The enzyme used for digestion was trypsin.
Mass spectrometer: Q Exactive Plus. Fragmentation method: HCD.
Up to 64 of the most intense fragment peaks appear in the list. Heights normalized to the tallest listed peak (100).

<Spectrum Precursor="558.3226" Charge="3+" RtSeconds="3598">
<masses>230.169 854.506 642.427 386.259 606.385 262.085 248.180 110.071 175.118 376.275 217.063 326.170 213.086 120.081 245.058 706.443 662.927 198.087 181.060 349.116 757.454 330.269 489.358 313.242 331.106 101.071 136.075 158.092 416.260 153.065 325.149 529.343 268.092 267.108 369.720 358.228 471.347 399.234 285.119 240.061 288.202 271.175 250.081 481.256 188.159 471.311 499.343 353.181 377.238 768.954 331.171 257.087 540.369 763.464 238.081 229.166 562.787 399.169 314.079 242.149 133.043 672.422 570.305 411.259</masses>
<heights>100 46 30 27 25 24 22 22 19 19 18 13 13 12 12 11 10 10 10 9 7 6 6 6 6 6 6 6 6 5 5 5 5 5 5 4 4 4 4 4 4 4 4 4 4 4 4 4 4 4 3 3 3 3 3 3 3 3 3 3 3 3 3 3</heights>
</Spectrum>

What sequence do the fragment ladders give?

The 3+ precursor ion, m/z 558.3226, has neutral mass 1671.946 Da.

The y series is read from the C-terminus and starts from water plus a proton (19.018):
y1 175.118: +156.100 = R
y2 288.202: +113.084 = L/I
y3 416.260: +128.058 = Q
y4 529.343: +113.083 = L/I
y5 642.427: +113.084 = L/I
y6 757.454: +115.027 = D
y7 854.506: +97.052 = P
The gap from the last y ion to the whole peptide (MH+) is 818.45, which corresponds to an unread stretch

b series, read from the N-terminus, beginning at a proton (1.007):
b2 262.085: +261.078 = a gap consistent with C(+57.02) + T, or M(+15.99) + N
b3 349.116: +87.031 = S

Between the cleavages of b 349.116 and y 854.506, by the precursor mass: 470.34 = a gap consistent with K(+229.16) + L/I

Reading, N- to C-terminus: <261.078>S<470.34>PDLLQLR (unresolved stretches are given as masses). L is written for L/I.

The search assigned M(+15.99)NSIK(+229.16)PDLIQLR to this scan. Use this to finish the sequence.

- M(+15.99)N: calculated 261.078, observed 261.078
- IK(+229.16): calculated 470.342, observed 470.34
Whole peptide: calculated 1671.954 Da, measured 1671.946.

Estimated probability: 0.99
Fragment matches: 101.071 (immonium Q), 158.092 (y1-17), 175.118 (y1), 198.087 (b2-64), 230.169 (tag ion), 245.058 (b2-17), 262.085 (b2), 271.175 (y2-17), 285.119 (b3-64), 288.202 (y2), 326.170 (PDL internal), 331.106 (b3-18), 349.116 (b3), 399.234 (y3-17), 416.260 (y3), 529.343 (y4), 606.385 (y8(2+)), 642.427 (y5), 662.927 (y9(2+)), 672.422 (NSIK(+229.16) internal), 706.443 (y10(2+)), 757.454 (y6), 763.464 (y11(2+)), 854.506 (y7)